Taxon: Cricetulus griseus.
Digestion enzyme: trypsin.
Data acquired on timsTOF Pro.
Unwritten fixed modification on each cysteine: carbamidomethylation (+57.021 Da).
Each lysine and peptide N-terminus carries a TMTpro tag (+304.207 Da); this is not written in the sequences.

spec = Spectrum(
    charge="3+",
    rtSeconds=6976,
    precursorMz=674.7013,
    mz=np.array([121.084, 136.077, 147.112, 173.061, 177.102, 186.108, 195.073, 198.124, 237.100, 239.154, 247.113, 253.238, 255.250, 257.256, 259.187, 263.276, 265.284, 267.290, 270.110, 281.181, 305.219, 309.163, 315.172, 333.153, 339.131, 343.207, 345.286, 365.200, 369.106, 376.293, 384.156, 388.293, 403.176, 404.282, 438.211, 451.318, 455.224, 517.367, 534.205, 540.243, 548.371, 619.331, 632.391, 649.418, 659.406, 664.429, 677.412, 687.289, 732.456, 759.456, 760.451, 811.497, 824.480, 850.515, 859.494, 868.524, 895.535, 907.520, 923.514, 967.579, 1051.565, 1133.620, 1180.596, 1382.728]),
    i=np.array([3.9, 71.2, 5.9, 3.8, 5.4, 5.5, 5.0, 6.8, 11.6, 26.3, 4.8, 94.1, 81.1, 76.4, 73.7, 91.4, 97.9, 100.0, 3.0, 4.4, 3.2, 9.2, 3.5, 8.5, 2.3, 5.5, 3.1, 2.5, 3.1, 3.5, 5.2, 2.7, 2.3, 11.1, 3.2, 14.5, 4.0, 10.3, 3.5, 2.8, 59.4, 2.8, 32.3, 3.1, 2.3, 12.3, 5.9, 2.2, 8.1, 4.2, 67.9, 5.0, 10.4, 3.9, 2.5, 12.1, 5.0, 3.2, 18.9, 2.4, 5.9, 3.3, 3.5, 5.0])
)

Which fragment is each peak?
451.318 = y1, 548.371 = y2, 677.412 = y3, 824.480 = y4, 404.282 = b1, 517.367 = b2, 632.391 = b3, 760.451 = b4, 923.514 = b5, 1051.565 = b6, 659.406 = y3-H2O, 907.520 = y5-CH4SO, 1180.596 = b7-H2O, 732.456 = a4, 136.077 = imm. Y

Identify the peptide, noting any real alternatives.
VLDQYQM[Oxidation]FEPK 0.99

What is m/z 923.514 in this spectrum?
The peak at m/z 923.514 is assigned to b5, which represents the first 5 residues (VLDQY), charge 1+.

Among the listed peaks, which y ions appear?
y1, y2, y3 and y4.

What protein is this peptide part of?
Glutathione S-transferase Mu 4 (H671_1g2857, A0A061IJC4), residues 421 to 431; number of other genes with the same peptide: 1.